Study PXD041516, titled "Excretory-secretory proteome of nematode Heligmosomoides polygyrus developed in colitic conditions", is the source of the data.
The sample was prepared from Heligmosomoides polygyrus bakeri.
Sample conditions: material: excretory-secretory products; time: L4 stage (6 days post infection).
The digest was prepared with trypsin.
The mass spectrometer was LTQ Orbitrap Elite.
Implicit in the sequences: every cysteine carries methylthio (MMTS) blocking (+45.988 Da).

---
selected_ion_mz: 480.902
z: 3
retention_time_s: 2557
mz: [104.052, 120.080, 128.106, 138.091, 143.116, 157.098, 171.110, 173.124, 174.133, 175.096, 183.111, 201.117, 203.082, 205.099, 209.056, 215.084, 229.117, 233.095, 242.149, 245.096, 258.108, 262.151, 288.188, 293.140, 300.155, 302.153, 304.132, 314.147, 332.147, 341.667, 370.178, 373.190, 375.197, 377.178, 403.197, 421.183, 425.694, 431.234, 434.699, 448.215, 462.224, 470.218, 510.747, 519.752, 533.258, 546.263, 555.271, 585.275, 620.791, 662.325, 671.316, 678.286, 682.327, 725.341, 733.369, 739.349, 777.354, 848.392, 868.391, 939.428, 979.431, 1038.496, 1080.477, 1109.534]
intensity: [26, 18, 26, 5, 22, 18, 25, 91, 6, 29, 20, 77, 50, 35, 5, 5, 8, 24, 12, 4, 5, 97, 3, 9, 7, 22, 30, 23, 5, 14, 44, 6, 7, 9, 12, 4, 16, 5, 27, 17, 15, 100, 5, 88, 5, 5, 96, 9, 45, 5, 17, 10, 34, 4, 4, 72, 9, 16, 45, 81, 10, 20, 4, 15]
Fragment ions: 104.05 imm. M | 183.11 b2-H2O | 205.10 internal TM-CO | 215.08 internal TM-H2O | 233.10 internal TM | 242.15 internal AVA | 258.11 internal AEG | 262.15 y2 | 293.14 y5²⁺ | 300.16 internal VAE | 302.15 internal MAV | 304.13 internal TMA | 341.67 y6²⁺ | 370.18 y7²⁺ | 373.19 internal MAVA | 377.18 y3 | 403.20 b4 | 421.18 internal EGPH | 425.69 y8-H2O²⁺ | 434.70 y8²⁺ | 448.22 y4 | 470.22 y9²⁺ | 510.75 y10-H2O²⁺ | 519.75 y10²⁺ | 546.26 y11-H2O²⁺ | 555.27 y11²⁺ | 585.28 y5 | 620.79 y12²⁺ | 671.32 y13²⁺ | 682.33 y6 | 739.35 y7 | 868.39 y8 | 939.43 y9 | 1038.50 y10 | 1109.53 y11
Leading candidate: VTMAVAEGPHADSR 99%
Modifications: none | Formula: C59H97N19O21S | Monoisotopic mass: 1439.6827 Da | Backbone bonds with an ion: 12 of 13 | Protein: LLGL domain-containing protein (HPBE_LOCUS19016, A0A183GAH0) | Protein's organism: Heligmosomoides polygyrus | Measured neutral mass: 1439.684 Da | Stretches of unproven order: S13-R14